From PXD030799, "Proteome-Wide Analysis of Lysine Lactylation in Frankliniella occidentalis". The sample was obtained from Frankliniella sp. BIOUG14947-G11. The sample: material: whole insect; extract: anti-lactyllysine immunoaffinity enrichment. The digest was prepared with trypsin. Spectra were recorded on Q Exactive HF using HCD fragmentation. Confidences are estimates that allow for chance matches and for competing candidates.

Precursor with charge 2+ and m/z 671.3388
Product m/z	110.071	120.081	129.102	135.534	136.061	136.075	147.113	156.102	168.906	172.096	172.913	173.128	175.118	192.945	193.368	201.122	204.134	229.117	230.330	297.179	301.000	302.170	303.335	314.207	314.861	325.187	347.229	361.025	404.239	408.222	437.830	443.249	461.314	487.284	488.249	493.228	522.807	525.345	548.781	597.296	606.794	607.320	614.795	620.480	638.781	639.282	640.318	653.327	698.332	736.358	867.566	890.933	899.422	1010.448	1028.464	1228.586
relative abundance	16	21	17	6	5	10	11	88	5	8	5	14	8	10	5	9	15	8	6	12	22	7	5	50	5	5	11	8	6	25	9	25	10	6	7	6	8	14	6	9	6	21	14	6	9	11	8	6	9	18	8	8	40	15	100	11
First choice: LK(lac)EYEAQGFGK
Probability correct: 0.90
Formula: C61H92N14O20
Calculated mass: 1340.6612 Da
Explained intensity: 51%
Cleavages seen: 8 of 10
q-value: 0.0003
Neutral mass: 1340.663 Da
Order not shown by the fragments: A6-Q7, G8-F9
Ions assigned:
ion	m/z
y9	1028.464
b2	314.207
y8	899.422
y4	408.222
b3	443.249
imm(F)	120.081
y6	607.320
y7	736.358
y1-H2O	129.102
y9-H2O	1010.448
y2	204.134
y10 2+	614.795
b2-NH3	297.179
y10	1228.586
y1	147.113
imm(Y)	136.075
internal K(lac)EY	493.228